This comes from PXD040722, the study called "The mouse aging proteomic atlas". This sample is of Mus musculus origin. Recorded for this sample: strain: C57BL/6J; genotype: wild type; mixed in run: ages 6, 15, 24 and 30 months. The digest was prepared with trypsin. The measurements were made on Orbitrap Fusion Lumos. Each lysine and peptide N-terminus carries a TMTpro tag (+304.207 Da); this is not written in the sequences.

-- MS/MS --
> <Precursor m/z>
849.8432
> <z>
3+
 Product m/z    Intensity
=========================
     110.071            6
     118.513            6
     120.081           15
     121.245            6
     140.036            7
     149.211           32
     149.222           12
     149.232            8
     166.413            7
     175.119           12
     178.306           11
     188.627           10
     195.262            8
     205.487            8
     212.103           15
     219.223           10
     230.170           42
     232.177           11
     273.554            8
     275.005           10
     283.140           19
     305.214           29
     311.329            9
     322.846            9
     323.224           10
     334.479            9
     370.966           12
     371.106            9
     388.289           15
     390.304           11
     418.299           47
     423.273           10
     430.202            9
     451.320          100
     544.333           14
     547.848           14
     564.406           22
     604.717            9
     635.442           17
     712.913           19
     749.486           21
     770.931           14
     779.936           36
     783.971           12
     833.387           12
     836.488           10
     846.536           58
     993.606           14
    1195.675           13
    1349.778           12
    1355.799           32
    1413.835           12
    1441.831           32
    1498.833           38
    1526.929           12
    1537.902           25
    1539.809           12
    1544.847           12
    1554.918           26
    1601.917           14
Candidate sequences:
* IKQDFNSLFPNAIK (99%)
Precursor error: +1.4 ppm
Bond coverage: 8 of 13
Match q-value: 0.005
Peak annotations: {"Imm-F": 120.081, "internal PNA": 283.140, "intact tag": 305.214, "a1": 390.304, "b1": 418.299, "y1": 451.320, "y2": 564.406, "y3": 635.442, "y4": 749.486, "y5": 846.536, "y6": 993.606, "a7": 1413.835, "b7": 1441.831, "a8": 1526.929, "b8-NH3": 1537.902, "b8": 1554.918}